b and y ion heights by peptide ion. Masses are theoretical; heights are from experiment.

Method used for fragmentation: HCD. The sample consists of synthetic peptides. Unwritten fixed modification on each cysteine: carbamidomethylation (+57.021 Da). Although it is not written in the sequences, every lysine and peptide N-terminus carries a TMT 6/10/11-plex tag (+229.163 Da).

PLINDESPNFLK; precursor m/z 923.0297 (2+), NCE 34
327.223:5.0 "b1"
376.276:100.0 "y1"
440.307:87.0 "b2"
489.360:32.0 "y2"
553.391:63.0 "b3"
636.428:17.0 "y3"
667.434:21.0 "b4"
750.471:4.0 "y4"
782.461:67.0 "b5"
847.524:59.0 "y5"
911.504:32.0 "b6"
934.556:30.0 "y6"
998.536:34.0 "b7"
1063.599:30.0 "y7"
1178.625:11.0 "y8"
1209.631:10.0 "b9"
1292.668:26.0 "y9"
1356.700:8.0 "b10"
1405.752:10.0 "y10"
1469.784:9.0 "b11"
1518.837:3.0 "y11"

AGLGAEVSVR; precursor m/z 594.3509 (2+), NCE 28
175.119:100.0 "y1"
274.187:7.0 "y2"
301.207:26.0 "b1"
358.229:23.0 "b2"
361.219:9.0 "y3"
460.288:38.0 "y4"
471.313:24.0 "b3"
528.334:30.0 "b4"
589.330:3.0 "y5"
599.371:46.0 "b5"

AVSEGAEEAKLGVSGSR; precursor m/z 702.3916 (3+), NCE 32
175.119:32.0 "y1"
262.151:4.0 "y2"
301.207:48.0 "b1"
319.172:8.0 "y3"
400.276:36.0 "b2"
406.204:13.3 "y4"
487.308:9.3 "b3"
505.273:4.0 "y5"
516.822:6.7 "y8^2"
552.340:100.0 "y9^2"
562.294:26.7 "y6"
616.350:33.3 "b4"
616.862:61.3 "y10^2"
673.372:12.0 "b5"
675.378:24.0 "y7"
681.383:22.7 "y11^2"
715.898:65.3 "b10^2"
716.901:13.3 "y12^2"
745.412:64.0 "y13^2"
772.440:37.3 "b11^2"
800.951:21.3 "b12^2"
850.485:28.0 "b13^2"
853.450:38.7 "y15^2"
902.984:36.0 "y16^2"
922.512:6.7 "b15^2"
966.028:26.7 "b16^2"
1002.494:12.0 "b8"

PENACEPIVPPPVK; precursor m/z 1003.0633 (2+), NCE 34
376.276:17.0 "y1"
456.266:8.0 "b2"
570.308:7.0 "b3"
572.397:17.0 "y3"
641.346:8.0 "b4"
669.450:28.0 "y4"
766.502:100.0 "y5"
801.376:9.0 "b5"
865.571:5.0 "y6"
930.419:29.0 "b6"
1027.472:5.0 "b7"
1075.708:4.0 "y8"
1140.556:20.0 "b8"
1239.624:29.0 "b9"

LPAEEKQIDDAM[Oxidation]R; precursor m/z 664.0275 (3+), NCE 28
175.119:20.0 "y1"
343.254:100.0 "b1"
393.191:56.0 "y3"
508.218:32.0 "y4"
511.344:2.0 "b3"
563.847:11.0 "b6^2"
611.327:15.0 "y8^2"
623.245:2.0 "y5"
627.877:14.0 "b7^2"
640.387:8.0 "b4"
675.848:11.0 "y9^2"
684.419:12.0 "b8^2"
736.329:1.0 "y6"
741.932:58.0 "b9^2"
769.429:5.0 "b5"
799.445:70.0 "b10^2"
824.414:47.0 "y12^2"
834.964:9.0 "b11^2"
908.482:9.0 "b12^2"

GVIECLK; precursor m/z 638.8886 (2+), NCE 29
287.192:32.0 "b1"
376.276:69.0 "y1"
386.260:100.0 "b2"
489.360:34.0 "y2"
499.344:71.0 "b3"
628.387:82.0 "b4"
649.390:86.0 "y3"
778.433:82.0 "y4"
788.417:37.0 "b5"
891.517:98.0 "y5"
901.501:46.0 "b6"
990.586:22.0 "y6"